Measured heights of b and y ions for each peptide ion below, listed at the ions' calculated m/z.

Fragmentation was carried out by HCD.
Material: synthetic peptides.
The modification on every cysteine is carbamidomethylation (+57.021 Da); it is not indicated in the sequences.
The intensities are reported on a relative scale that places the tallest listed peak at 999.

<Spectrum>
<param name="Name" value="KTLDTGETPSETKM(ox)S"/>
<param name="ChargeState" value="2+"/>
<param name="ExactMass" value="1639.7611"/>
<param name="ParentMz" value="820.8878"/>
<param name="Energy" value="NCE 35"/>
<mzs>230.1499 253.0853 343.2340 381.1802 458.2609 482.2279 559.3086 580.2775 611.2705 616.3301 630.8013 694.8488 698.3026 745.3727 768.3665 795.3553 846.4203 896.4030 943.4731 1025.4456 1030.5051 1082.4670 1159.5477 1183.5148 1260.5955 1298.5416 1388.6903 1411.6257</mzs>
<intensities>949 999 200 625 675 525 200 25 100 75 50 75 75 500 275 925 875 275 50 50 100 175 375 200 300 100 200 75</intensities>
<label>"b2" "y2" "b3" "y3" "b4" "y4" "b5" "b11²⁺" "y5" "b6" "b12²⁺" "b13²⁺" "y6" "b7" "b14²⁺" "y7" "b8" "y8" "b9" "y9" "b10" "y10" "b11" "y11" "b12" "y12" "b13" "y13"</label>
</Spectrum>

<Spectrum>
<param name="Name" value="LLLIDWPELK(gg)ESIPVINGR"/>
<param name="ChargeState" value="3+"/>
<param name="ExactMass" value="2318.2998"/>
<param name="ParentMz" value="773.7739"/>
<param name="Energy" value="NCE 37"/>
<mzs>175.1190 227.1754 232.1404 328.1979 340.2595 346.1833 459.2674 558.3358 655.3886 768.4727 783.4359 855.5047 984.5472 1047.0731 1226.6852 1339.7692 1565.8646</mzs>
<intensities>150 529 100 60 130 90 180 100 999 50 120 210 230 40 110 50 80</intensities>
<label>"y1" "b2" "y2" "y6²⁺" "b3" "y3" "y4" "y5" "y6" "y7" "y13²⁺" "y8" "y9" "y17²⁺" "y10" "y11" "y13"</label>
</Spectrum>

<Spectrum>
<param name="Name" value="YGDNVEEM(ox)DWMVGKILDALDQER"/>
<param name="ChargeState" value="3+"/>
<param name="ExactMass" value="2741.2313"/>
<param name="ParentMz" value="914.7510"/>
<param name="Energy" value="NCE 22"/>
<mzs>175.1190 221.0921 304.1616 336.1190 432.2201 450.1619 547.2471 549.2303 600.8328 629.3435 660.3311 678.2729 678.8777 731.3682 744.3979 807.3156 835.8449 837.4376 846.3952 892.3869 894.9511 948.9290 959.4792 968.4688 1006.4424 1032.9901 1041.9609 1072.5634 1097.5114 1098.5031 1147.0455 1156.0165 1204.0670 1261.5806 1290.0913 1386.4977 1485.5660 1542.5875</mzs>
<intensities>40 40 30 60 70 80 140 300 40 210 60 110 100 210 30 60 30 60 300 260 70 160 240 180 190 330 60 90 999 589 110 50 100 40 50 30 60 30</intensities>
<label>"y1" "b2" "y2" "b3" "y3" "b4" "y4" "b5" "y10²⁺" "y11²⁺" "y5" "b6" "y12²⁺" "y6" "y13²⁺" "b7" "b14²⁺" "y14²⁺" "y7" "b15²⁺" "y15²⁺" "b16²⁺" "y8" "y16²⁺" "b17²⁺" "y17²⁺" "b18²⁺" "y9" "y18²⁺" "b19²⁺" "y19²⁺" "b20²⁺" "y20²⁺" "y21²⁺" "y22²⁺" "b11" "b12" "b13"</label>
</Spectrum>

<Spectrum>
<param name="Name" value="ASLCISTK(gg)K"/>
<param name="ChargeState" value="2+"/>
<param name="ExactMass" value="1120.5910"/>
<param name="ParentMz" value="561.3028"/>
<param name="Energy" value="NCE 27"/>
<mzs>147.1128 159.0764 272.1605 389.2507 425.7262 432.1911 482.2682 490.2984 525.7842 545.2752 577.3304 690.4145 850.4451 963.5292</mzs>
<intensities>140 110 50 120 250 220 430 190 110 80 959 829 999 160</intensities>
<label>"y1" "b2" "b3" "y2" "y6²⁺" "b4" "y7²⁺" "y3" "y8²⁺" "b5" "y4" "y5" "y6" "y7"</label>
</Spectrum>

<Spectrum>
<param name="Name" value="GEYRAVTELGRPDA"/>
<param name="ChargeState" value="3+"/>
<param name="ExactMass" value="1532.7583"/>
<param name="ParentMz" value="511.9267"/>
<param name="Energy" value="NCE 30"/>
<mzs>187.0713 302.1347 314.6743 389.1981 458.2358 506.2358 515.2573 577.2729 616.8228 628.3413 665.3491 674.3544 676.3413 757.3839 777.3890 858.4316 906.4316</mzs>
<intensities>130 130 100 50 70 90 999 120 50 749 130 430 330 350 140 190 420</intensities>
<label>"b2" "y3" "y6²⁺" "b7²⁺" "y4" "b4" "y5" "b5" "b11²⁺" "y6" "b12²⁺" "y12²⁺" "b6" "y7" "b7" "y8" "b8"</label>
</Spectrum>

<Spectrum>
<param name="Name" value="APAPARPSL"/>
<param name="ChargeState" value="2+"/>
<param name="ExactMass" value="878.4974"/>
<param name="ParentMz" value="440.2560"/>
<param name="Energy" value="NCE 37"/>
<mzs>132.1019 169.0972 240.1343 316.1867 320.6925 472.2878 543.3250 640.3777 711.4148 808.4676</mzs>
<intensities>20 490 50 80 230 30 170 999 450 80</intensities>
<label>"y1" "b2" "b3" "y3" "y6²⁺" "y4" "y5" "y6" "y7" "y8"</label>
</Spectrum>

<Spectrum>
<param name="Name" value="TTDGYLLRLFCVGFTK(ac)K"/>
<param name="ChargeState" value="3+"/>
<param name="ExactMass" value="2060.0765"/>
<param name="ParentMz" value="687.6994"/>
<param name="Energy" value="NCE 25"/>
<mzs>203.1026 318.1296 418.2660 460.7455 517.2875 538.2144 565.3344 622.3559 649.3579 670.8370 705.9000 721.4243 762.4420 843.9736 872.4844 881.4550 929.9979 980.5217 1033.5676</mzs>
<intensities>130 10 20 10 10 10 10 80 60 10 140 40 260 80 270 50 999 80 10</intensities>
<label>"b2" "b3" "y3" "b8²⁺" "b9²⁺" "b5" "y4" "y5" "y10²⁺" "b11²⁺" "y11²⁺" "y6" "y12²⁺" "y13²⁺" "y14²⁺" "y7" "y15²⁺" "y16²⁺" "b9"</label>
</Spectrum>

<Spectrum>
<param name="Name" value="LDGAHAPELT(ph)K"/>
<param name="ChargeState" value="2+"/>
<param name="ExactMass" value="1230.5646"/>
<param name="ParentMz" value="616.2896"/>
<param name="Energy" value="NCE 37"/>
<mzs>147.1128 229.1183 286.1397 357.1768 494.2358 565.2729 662.3256 667.3062 738.3433 791.3682 875.4023 904.4523</mzs>
<intensities>470 310 679 50 589 999 60 90 70 519 50 160</intensities>
<label>"y1" "b2" "b3" "b4" "b5" "b6" "b7" "y5" "y6" "b8" "y7" "b9"</label>
</Spectrum>

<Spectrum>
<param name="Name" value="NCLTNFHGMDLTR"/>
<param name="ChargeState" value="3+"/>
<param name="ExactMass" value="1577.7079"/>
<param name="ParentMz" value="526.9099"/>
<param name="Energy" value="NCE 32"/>
<mzs>175.1190 275.0808 276.1666 388.1649 389.2507 415.2029 488.7371 504.2776 545.7585 596.2824 635.3181 652.8244 692.3396 732.8398 750.3239 829.3985 976.4669 1090.5099 1191.5575</mzs>
<intensities>120 280 50 60 200 400 210 110 230 999 130 460 809 80 20 360 120 60 30</intensities>
<label>"y1" "b2" "y2" "b3" "y3" "y7²⁺" "y8²⁺" "y4" "y9²⁺" "y10²⁺" "y5" "y11²⁺" "y6" "y12²⁺" "b6" "y7" "y8" "y9" "y10"</label>
</Spectrum>

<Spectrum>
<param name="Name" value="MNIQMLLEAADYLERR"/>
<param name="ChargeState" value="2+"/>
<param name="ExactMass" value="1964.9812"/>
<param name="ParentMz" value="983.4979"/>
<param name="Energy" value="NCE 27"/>
<mzs>175.1190 246.0907 331.2201 487.2333 618.2738 731.3578 736.4100 740.3848 844.4420 851.4370 860.9562 973.4846 993.5112 1230.5857</mzs>
<intensities>307 154 307 154 154 154 999 77 154 77 77 154 230 154</intensities>
<label>"y1" "b2" "y2" "b4" "b5" "b6" "y5" "y12²⁺" "b7" "y6" "y14²⁺" "b8" "y8" "b11"</label>
</Spectrum>

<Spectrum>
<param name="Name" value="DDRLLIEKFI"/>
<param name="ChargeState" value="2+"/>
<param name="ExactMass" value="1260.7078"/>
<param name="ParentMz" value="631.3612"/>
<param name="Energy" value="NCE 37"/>
<mzs>132.1019 231.0612 279.1703 387.1623 407.2653 492.2797 500.2463 536.3079 565.8138 573.8477 613.3304 726.4145 855.4570 983.5520 1130.6205</mzs>
<intensities>70 20 470 110 90 30 90 20 460 20 509 619 999 639 20</intensities>
<label>"y1" "b2" "y2" "b3" "y3" "b8²⁺" "b4" "y4" "b9²⁺" "y9²⁺" "b5" "b6" "b7" "b8" "b9"</label>
</Spectrum>

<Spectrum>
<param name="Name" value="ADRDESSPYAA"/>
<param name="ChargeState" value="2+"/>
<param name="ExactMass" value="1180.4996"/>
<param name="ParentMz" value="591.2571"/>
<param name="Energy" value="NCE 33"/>
<mzs>161.0921 324.1554 343.1725 381.1566 421.2082 429.6830 458.1994 511.2147 546.7333 587.2420 674.2740 761.3060 858.3588 1021.4221 1092.4592</mzs>
<intensities>579 30 20 50 140 529 40 100 50 90 90 999 20 679 30</intensities>
<label>"y2" "y3" "b3" "b7²⁺" "y4" "b8²⁺" "b4" "b9²⁺" "b10²⁺" "b5" "b6" "b7" "b8" "b9" "b10"</label>
</Spectrum>